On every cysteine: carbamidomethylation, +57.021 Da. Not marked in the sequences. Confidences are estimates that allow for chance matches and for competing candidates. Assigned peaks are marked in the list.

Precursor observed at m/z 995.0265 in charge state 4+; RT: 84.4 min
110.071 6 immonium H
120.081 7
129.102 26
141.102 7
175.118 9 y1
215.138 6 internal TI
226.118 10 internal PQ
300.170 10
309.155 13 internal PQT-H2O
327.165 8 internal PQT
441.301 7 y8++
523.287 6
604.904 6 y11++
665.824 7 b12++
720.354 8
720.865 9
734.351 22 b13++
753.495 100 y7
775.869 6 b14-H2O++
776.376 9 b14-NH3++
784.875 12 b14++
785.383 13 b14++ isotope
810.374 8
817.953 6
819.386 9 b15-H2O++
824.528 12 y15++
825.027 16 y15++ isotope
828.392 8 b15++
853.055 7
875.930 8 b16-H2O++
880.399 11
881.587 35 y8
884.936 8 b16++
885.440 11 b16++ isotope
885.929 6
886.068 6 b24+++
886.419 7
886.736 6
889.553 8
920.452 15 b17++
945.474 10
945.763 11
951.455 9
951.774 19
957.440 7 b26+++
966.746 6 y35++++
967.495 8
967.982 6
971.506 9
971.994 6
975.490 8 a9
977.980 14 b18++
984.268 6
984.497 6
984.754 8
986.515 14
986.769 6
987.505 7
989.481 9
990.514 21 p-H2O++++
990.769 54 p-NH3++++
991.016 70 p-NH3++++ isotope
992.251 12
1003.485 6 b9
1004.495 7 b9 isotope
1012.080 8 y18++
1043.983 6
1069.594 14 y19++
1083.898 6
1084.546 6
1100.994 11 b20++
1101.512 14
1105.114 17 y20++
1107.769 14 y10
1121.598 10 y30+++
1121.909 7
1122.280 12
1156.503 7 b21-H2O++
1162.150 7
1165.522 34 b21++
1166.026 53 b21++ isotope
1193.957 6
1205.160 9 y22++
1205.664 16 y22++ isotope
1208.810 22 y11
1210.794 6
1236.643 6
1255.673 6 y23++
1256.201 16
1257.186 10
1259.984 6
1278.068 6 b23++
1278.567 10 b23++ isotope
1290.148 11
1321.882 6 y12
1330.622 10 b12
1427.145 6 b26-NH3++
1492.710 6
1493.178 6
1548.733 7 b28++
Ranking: {"LSAETINHHQQAHTSLADMDEPQTLTLLKPVLGVLR": 0.99}
Modifications: none | Formula: C173H286N50O55S | Calculated monoisotopic mass: 3976.0840 Da | Mass error: -1.8 ppm | Share of listed intensity explained: 67% | Bond coverage: 19 of 35 | Protein match: Ubiquitin-like modifier-activating enzyme 7 (UBA7, P41226) | Species: Homo sapiens | Observed mass: 3976.077 Da

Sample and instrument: Biological source: Homo sapiens. Recorded for this sample: extract: whole proteome; method: triplex SILAC (light/medium/heavy), basic reversed-phase fractionation, Q Exactive; silac mix: light lenalidomide 1 uM, medium lenalidomide 10 uM, heavy DMSO; fraction: 06. The digesting enzyme was trypsin. Fragmentation used: HCD.